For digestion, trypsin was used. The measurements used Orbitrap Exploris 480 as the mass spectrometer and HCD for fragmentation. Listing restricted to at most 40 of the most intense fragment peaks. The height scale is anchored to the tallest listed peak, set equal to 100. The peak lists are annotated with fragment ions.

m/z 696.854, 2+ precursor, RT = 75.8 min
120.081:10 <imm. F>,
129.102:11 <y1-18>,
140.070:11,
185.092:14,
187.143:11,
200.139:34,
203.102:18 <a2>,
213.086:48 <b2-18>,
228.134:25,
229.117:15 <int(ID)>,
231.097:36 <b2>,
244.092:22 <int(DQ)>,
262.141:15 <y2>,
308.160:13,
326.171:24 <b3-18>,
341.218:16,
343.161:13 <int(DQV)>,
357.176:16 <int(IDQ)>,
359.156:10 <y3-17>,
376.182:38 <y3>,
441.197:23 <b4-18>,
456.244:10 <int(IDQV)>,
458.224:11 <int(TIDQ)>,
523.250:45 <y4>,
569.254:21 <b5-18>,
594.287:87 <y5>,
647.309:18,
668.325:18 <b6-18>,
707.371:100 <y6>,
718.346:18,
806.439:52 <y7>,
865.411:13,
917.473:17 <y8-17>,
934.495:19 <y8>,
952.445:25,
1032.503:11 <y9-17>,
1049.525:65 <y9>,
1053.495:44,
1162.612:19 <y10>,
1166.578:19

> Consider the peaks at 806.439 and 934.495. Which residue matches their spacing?
gap=128.056; residue=glutamine (Q); residue mass=128.059

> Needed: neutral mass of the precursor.
Evaluating 2 × (m/z − 1.00728) gives 1391.693 Da.

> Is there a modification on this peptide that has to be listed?
The answer is no.

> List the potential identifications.
ETIDQVIAFNDK - confident
Apparently also in the isolation window: NLLTSFAGESQAR/2 at m/z 697.36, with b2 228.134, b3 341.218, y6 647.309, y7 718.346, y8 865.411, y9 952.445, y10 1053.495, y11 1166.578